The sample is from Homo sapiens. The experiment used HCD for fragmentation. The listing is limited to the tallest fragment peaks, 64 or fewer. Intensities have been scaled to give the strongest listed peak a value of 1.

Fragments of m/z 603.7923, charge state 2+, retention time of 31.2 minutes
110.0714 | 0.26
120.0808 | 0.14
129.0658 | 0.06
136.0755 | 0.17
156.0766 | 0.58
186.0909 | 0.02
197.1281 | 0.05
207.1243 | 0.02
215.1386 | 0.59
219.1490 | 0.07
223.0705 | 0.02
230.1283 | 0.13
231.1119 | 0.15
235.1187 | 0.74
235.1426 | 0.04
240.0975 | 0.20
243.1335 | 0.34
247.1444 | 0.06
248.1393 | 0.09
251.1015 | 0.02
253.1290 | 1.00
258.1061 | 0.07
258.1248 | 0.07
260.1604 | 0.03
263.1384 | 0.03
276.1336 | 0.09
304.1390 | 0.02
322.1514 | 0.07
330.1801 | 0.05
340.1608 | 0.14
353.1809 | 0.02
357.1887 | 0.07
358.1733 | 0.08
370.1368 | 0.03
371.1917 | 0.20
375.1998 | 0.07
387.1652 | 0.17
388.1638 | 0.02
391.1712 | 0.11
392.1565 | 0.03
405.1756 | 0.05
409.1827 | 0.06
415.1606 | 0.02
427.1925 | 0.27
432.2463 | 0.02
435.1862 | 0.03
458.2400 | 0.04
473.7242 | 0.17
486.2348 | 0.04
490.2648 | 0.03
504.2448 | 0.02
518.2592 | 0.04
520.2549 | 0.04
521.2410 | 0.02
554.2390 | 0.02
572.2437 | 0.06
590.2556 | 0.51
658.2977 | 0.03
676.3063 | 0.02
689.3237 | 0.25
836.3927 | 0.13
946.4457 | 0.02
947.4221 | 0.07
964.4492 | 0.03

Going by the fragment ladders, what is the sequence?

The neutral mass is 1205.570 Da for the 2+ precursor at m/z 603.7923.

y series from the C-terminal end, starting value H2O + H+ (19.018):
y1 156.0766: +137.0588 = H
y2 253.1290: +97.0524 = P
y3 340.1608: +87.0318 = S
y4 427.1925: +87.0317 = S
y5 590.2556: +163.0631 = Y
y6 689.3237: +99.0681 = V
y7 836.3927: +147.0690 = F
y8 964.4492: +128.0565 = Q
Subtracting the last y ion from MH+: 242.13 = a gap consistent with E + L/I, or K + N

b ions, from the N-terminus, starting at a proton (1.007):
b2 243.1335: +242.1262 = a gap consistent with E + L/I, or K + N
b3 371.1917: +128.0582 = Q
b4 518.2592: +147.0675 = F

Combined: <242.1262>QFVYSSPH. These steps give only the mass of each gap.

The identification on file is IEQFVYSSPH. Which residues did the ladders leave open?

IE weighs 242.127, for the gap of 242.1262.
Its calculated mass is 1205.572 Da, and the precursor gives 1205.570.

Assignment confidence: 0.99
Explained peaks: 253.13 (y2+); 235.12 (y2-H2O+); 215.14 (a2+); 156.08 (y1+); 590.26 (y5+); 243.13 (b2+); 427.19 (y4+); 110.07 (imm. H); 689.32 (y6+); 240.10 (int(EQ-H2O)); 371.19 (b3+); 136.08 (imm. Y); 473.72 (y8-H2O++); 387.17 (int(EQF-H2O)); 120.08 (imm. F); 340.16 (y3+); 836.39 (y7+); 276.13 (int(QF)); 248.14 (int(QF-CO)); 947.42 (y8-NH3+); 219.15 (int(FV-CO)); 322.15 (y3-H2O+); 375.20 (int(QFV)); 258.11 (int(EQ)); 572.24 (y5-H2O+); 409.18 (y4-H2O+); 247.14 (int(FV)); 405.18 (int(EQF)); 518.26 (b4+); 235.14 (int(VY-CO)); 263.14 (int(VY)); 435.19 (int(YSSP)); 490.26 (a4+); 964.45 (y8+); 946.45 (y8-H2O+); 251.10 (int(YS)); 353.18 (b3-H2O+); 504.24 (int(EQFV))